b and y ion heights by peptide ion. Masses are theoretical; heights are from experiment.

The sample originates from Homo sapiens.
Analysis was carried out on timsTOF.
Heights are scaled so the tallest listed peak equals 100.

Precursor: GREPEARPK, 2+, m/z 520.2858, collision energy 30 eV
244.166 42 y2
343.172 66 b3
440.225 51 b4
471.304 74 y4
569.268 36 b5
600.346 42 y5
697.399 27 y6
796.406 100 b7
826.442 71 y7

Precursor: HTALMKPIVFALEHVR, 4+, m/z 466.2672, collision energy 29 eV
540.289 100 y4
554.276 56 b5
653.373 57 y5
682.370 10 b6
724.410 70 y6
726.408 76 b13^2
871.478 60 y7

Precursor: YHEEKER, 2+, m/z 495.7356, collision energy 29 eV
301.130 100 b2
304.162 72 y2
432.257 38 y3
561.299 90 y4
690.342 49 y5

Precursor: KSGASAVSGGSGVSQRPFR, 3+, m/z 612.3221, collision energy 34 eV
419.240 45 y3
502.262 76 b6
574.302 83 y11^2
601.330 44 b7
617.818 92 y12^2
667.352 88 y13^2
688.362 45 b8
702.871 76 y14^2
746.387 66 y15^2
781.905 80 y16^2
810.416 100 y17^2
853.932 92 y18^2
1147.597 21 y11